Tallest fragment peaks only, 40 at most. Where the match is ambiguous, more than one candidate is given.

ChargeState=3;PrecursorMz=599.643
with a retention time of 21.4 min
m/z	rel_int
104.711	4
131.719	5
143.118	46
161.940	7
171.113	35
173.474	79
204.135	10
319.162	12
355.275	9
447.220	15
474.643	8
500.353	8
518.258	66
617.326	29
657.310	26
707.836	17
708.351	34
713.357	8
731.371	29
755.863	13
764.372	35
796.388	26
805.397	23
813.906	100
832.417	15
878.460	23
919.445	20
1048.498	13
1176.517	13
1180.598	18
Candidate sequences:
* AVVITHGAESTNVAQDGK	firm
PTMs: none | Chemical formula: C75H125N23O28 | Share of listed intensity explained: 71% | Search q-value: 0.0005 | Measured neutral mass: 1795.907 Da
What each peak is: a2 (143.118) | b2 (171.113) | y2 (204.135) | y3 (319.162) | y4 (447.220) | y5 (518.258) | y6 (617.326) | y13^2 (657.310) | y14^2 (707.836) | y7-18 (713.357) | y7 (731.371) | y15-17^2 (755.863) | y15^2 (764.372) | y16-17^2 (805.397) | y16^2 (813.906) | y8 (832.417) | y9 (919.445) | y10 (1048.498) | b12 (1180.598)

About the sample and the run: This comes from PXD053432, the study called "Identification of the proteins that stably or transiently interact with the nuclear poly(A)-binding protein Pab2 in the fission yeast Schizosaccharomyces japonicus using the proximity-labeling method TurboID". organism=Schizosaccharomyces japonicus. The digestion used trypsin. Data were collected with HCD fragmentation on Orbitrap Fusion.